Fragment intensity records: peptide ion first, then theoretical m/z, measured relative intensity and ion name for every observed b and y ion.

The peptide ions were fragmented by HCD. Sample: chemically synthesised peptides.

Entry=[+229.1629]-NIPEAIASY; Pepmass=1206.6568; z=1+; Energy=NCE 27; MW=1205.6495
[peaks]
	344.213;27 "b1"
	457.297;100 "b2"
	554.350;2 "b3"
	683.393;24 "b4"
	750.367;22 "y7"
	754.430;48 "b5"
	863.451;4 "y8"
	867.514;61 "b6"
	938.551;41 "b7"
	1025.583;23 "b8"
//

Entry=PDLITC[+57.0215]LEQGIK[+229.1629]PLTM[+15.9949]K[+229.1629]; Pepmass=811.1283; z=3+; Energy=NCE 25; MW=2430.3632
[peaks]
	213.087;14 "b2"
	326.171;39 "b3"
	376.276;6 "y1"
	417.751;8 "y5++"
	439.255;23 "b4"
	523.311;3 "y2"
	540.303;10 "b5"
	596.380;55 "y6++"
	624.359;6 "y3"
	652.922;7 "y7++"
	681.433;28 "y8++"
	700.333;4 "b6"
	737.443;3 "y4"
	745.462;20 "y9++"
	799.445;99 "b12++"
	809.984;30 "y10++"
	813.417;7 "b7"
	834.496;73 "y5"
	866.526;24 "y11++"
	904.513;4 "b14++"
	942.460;8 "b8"
	946.541;44 "y12++"
	955.037;3 "b15++"
	997.065;100 "y13++"
	1028.555;3 "b16++"
	1053.607;24 "y14++"
	1070.519;8 "b9"
	1110.149;8 "y15++"
	1127.540;6 "b10"
	1167.662;3 "y16++"
	1240.624;13 "b11"
//

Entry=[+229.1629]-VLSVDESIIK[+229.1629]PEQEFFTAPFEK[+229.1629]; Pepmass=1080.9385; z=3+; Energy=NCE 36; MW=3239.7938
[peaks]
	329.239;38 "b1"
	376.276;31 "y1"
	442.323;22 "b2"
	505.318;6 "y2"
	529.355;16 "b3"
	628.423;6 "b4"
	743.450;31 "b5"
	749.440;87 "y4"
	771.979;100 "b10++"
	820.477;21 "y5"
	872.493;10 "b6"
	885.027;21 "b12++"
	921.524;27 "y6"
	949.056;6 "b13++"
	959.525;15 "b7"
	1013.577;27 "b14++"
	1028.561;25 "y13++"
	1068.593;18 "y7"
	1072.609;22 "b8"
	1085.103;12 "y14++"
	1087.111;16 "b15++"
	1160.646;6 "b16++"
	1185.161;5 "y16++"
	1185.693;20 "b9"
	1211.170;6 "b17++"
	1215.661;20 "y8"
	1246.688;12 "b18++"
	1249.683;14 "y17++"
	1307.196;5 "y18++"
	1400.246;6 "y20++"
	1456.788;11 "y21++"
	1698.858;29 "y12"
//